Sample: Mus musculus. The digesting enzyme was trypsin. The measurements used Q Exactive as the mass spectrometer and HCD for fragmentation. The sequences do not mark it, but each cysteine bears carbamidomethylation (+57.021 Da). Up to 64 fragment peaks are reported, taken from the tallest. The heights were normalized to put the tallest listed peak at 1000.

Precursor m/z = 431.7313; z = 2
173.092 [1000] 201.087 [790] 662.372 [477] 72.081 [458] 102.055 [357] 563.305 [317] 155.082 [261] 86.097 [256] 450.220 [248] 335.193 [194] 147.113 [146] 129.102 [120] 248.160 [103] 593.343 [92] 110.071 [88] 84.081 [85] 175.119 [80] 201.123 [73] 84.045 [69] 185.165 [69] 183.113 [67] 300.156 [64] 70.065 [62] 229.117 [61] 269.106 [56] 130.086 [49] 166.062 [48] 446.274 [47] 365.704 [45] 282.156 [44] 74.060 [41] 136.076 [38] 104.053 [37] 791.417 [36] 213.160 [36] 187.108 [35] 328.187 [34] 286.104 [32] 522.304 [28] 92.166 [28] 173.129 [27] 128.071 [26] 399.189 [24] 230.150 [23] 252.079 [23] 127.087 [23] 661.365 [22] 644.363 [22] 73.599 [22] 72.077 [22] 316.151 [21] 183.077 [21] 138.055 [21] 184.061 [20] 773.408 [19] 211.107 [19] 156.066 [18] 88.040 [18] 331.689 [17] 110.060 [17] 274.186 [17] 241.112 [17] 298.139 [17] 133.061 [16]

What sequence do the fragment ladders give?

Precursor at m/z 431.7313 and 2+, hence neutral mass 861.448 Da.

y ladder as read from the C-terminus, with water plus a proton (19.018) as the base:
y1 147.113: +128.095 = K
y2 248.160: +101.047 = T
y3 335.193: +87.033 = S
y4 450.220: +115.027 = D
y5 563.305: +113.085 = L/I
y6 662.372: +99.067 = V
y7 791.417: +129.045 = E
Last y ion to MH+: 71.04 = A

Beginning at a proton (1.007), read the b ions from the N-terminus:
b2 201.087: +200.080 = a gap (could be A + E, in either order)
b3 300.156: +99.069 = V

Matched peptide: AEVLDSTK. Calculated mass: 861.444 Da. These steps cannot tell L from I.

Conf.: 99%
Ion assignments:
| m/z | ion |
|---|---|
| 147.11 | y1 |
| 248.16 | y2 |
| 335.19 | y3 |
| 450.22 | y4 |
| 563.31 | y5 |
| 282.16 | y5^2 |
| 662.37 | y6 |
| 331.69 | y6^2 |
| 791.42 | y7 |
| 201.09 | b2 |
| 300.16 | b3 |
| 129.10 | y1-H2O |
| 130.09 | y1-NH3 |
| 230.15 | y2-H2O |
| 644.36 | y6-H2O |
| 773.41 | y7-H2O |
| 183.08 | b2-H2O |
| 173.09 | a2 |
| 185.17 | int(VL-CO) |
| 201.12 | int(EV-CO) |
| 211.11 | int(EV-H2O) |
| 213.16 | int(VL) |
| 229.12 | int(EV) |
| 298.14 | int(LDS-H2O) |
| 316.15 | int(LDS) |
| 328.19 | int(VLD) |
| 72.08 | V immonium |
| 74.06 | T immonium |
| 84.05 | E-H2O immonium |
| 84.08 | K-NH3 immonium |
| 86.10 | L/I immonium |
| 88.04 | D immonium |
| 102.06 | E immonium |